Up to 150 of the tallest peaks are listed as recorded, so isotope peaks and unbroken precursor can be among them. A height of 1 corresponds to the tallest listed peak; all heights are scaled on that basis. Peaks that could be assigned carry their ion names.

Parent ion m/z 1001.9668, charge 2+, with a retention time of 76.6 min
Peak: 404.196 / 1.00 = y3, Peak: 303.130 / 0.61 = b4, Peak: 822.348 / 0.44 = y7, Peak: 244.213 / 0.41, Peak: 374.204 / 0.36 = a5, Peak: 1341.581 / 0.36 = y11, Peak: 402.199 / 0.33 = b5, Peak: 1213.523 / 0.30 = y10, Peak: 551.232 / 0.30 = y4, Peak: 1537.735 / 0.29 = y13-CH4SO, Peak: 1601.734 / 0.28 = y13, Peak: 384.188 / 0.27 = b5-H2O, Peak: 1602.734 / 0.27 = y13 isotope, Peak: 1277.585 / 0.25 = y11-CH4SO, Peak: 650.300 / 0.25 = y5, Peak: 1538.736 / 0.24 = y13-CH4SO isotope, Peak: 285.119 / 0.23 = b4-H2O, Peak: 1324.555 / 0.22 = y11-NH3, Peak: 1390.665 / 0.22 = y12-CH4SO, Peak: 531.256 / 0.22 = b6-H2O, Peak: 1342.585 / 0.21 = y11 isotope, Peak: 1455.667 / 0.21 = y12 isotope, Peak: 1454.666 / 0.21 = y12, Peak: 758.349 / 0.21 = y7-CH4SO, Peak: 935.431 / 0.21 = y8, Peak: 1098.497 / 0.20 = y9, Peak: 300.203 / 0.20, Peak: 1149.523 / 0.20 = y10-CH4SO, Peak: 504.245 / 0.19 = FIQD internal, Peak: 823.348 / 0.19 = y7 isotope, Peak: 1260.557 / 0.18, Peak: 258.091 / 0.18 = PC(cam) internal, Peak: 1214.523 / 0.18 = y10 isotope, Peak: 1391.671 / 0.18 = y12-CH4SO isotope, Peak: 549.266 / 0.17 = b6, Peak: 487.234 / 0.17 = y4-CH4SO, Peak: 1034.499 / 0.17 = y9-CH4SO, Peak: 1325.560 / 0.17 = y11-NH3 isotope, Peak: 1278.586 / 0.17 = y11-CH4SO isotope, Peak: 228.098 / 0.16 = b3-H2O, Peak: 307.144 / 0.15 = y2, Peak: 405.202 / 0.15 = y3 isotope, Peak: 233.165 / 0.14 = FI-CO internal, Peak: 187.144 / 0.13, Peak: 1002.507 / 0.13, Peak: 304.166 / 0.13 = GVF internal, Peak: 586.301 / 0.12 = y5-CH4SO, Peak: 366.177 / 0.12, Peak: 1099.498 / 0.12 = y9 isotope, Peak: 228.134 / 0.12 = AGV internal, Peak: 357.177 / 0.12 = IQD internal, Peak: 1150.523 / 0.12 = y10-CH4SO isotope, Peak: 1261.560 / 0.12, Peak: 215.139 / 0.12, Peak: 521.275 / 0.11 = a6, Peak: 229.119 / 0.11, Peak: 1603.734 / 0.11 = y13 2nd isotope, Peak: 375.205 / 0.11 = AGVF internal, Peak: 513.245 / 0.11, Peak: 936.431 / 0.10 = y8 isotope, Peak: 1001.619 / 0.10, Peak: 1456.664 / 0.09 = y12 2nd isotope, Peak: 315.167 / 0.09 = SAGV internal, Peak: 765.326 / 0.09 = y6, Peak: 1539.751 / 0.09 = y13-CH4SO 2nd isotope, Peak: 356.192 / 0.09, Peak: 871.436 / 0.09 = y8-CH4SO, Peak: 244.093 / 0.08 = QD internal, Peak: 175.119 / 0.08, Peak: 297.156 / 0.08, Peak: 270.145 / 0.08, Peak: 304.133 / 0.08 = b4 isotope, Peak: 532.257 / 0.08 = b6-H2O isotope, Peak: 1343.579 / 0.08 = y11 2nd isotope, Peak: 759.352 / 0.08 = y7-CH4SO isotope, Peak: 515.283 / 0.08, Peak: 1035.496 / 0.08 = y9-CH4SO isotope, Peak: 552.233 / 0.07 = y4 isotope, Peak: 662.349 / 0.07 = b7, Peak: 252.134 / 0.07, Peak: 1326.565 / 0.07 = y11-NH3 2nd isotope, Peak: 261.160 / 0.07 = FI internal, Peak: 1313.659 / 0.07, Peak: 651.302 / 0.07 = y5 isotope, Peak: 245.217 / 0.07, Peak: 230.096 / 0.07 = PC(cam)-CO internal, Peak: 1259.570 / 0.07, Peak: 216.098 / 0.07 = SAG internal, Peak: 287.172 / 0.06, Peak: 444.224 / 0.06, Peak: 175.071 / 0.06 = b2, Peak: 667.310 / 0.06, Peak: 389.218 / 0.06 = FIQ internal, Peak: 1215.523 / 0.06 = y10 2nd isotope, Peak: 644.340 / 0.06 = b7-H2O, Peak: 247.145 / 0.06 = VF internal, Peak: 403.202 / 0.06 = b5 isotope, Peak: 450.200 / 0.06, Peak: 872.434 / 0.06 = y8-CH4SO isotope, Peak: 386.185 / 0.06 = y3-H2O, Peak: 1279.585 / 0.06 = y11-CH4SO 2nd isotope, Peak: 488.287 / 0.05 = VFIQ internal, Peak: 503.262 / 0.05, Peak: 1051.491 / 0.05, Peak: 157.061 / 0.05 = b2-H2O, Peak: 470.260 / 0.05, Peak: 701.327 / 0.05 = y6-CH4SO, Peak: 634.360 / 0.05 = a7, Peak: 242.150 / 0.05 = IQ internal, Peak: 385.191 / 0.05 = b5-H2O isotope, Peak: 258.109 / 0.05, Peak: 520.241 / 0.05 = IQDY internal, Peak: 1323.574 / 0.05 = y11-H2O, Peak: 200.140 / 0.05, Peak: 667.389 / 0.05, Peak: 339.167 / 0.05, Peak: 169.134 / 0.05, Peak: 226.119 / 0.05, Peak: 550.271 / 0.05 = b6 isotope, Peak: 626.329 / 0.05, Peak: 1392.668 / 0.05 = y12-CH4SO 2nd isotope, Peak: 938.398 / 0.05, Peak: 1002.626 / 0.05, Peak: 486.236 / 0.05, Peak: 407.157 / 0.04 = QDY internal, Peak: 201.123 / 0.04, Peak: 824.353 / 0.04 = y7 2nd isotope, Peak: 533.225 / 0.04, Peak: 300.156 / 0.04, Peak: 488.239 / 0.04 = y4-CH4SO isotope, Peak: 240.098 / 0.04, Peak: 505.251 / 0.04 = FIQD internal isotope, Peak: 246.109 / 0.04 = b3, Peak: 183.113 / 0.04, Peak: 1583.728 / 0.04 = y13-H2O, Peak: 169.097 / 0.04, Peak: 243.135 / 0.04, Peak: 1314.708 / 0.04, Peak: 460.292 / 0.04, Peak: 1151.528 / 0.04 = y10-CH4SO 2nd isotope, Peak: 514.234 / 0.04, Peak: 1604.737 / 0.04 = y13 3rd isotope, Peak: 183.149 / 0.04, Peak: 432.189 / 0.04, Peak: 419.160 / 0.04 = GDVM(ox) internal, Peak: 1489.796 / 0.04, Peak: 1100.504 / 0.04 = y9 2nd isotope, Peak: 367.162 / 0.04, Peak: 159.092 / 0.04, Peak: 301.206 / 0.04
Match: SSAGVFIQDYLGDVM(ox)PC(cam)K
Posterior probability: 0.99
Modified residues: oxidation on M15 and carbamidomethylation on C17; Monoisotopic mass: 2001.9176 Da; Error: +0.7 ppm; Matched intensity: 78%; Bonds covered: 15 of 17; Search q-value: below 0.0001; Source protein: Protein transport protein Sec24, putative (EHI_048310, A0A8U0WPL7); Organism: Entamoeba histolytica

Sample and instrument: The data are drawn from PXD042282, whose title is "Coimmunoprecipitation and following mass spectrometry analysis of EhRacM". The specimen is from Entamoeba histolytica HM-1:IMSS. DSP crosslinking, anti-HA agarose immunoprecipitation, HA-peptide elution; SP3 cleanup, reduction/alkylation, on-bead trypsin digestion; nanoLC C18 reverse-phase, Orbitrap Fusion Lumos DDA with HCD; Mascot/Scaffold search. Conditions of this sample: strain: HM-1:IMSS; material: trophozoites; genotype: empty vector (pEhEx-HA mock); treatment: DSP crosslinking; medium: BIS medium; extract: anti-HA co-immunoprecipitation eluate. Enzyme used for proteolysis: trypsin. Mass spectrometer: Orbitrap Fusion Lumos.